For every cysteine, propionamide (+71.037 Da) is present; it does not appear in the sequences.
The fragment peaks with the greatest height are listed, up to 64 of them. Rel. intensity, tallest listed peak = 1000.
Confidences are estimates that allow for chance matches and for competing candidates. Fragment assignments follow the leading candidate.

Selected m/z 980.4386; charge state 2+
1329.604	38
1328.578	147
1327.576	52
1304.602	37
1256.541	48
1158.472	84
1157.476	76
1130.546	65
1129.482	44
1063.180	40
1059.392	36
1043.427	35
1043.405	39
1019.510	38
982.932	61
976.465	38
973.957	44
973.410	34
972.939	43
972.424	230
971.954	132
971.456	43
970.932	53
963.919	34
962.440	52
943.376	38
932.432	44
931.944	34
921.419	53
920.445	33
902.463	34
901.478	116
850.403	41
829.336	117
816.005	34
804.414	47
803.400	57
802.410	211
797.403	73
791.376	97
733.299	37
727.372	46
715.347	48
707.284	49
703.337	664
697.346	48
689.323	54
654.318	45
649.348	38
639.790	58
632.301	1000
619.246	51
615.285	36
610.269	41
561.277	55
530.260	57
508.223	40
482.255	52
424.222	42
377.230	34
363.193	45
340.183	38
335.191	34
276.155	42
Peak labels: y3 +STR (363.193); y6 +PGD (632.301); y7 +A (703.337); y8 +V (802.410); y9 +V (901.478); y11 +ND (1130.546); y12 +C (1304.602); b4 (508.223); b6 +FC (829.336); b7 +N (943.376); b9 +DV (1157.476); b10 +V (1256.541); b11 +A (1327.576); a9 (1129.482); parent-H2O^2 (970.932); b9 isotope (1158.472); b11 isotope (1328.578)
Proposed peptide: LGCYFCNDVVAPGDSTR picked at isotope +1
Assignment confidence: probable
Close rivals: n/a
PTMs: only the fixed ones
Calculated mass: 1957.8662 Da
Measured neutral mass: 1958.863 Da (M+1 peak)
Residues the ladder does not order: L1-Y4, P12-D14, S15-R17

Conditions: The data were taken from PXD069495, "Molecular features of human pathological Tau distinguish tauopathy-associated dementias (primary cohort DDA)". Origin (species): Homo sapiens. Conditions of this sample: material: cerebral cortex; clinical group: chronic traumatic encephalopathy; extract: sarkosyl-insoluble fraction. The proteins were cleaved with trypsin. Which instrument? timsTOF Pro.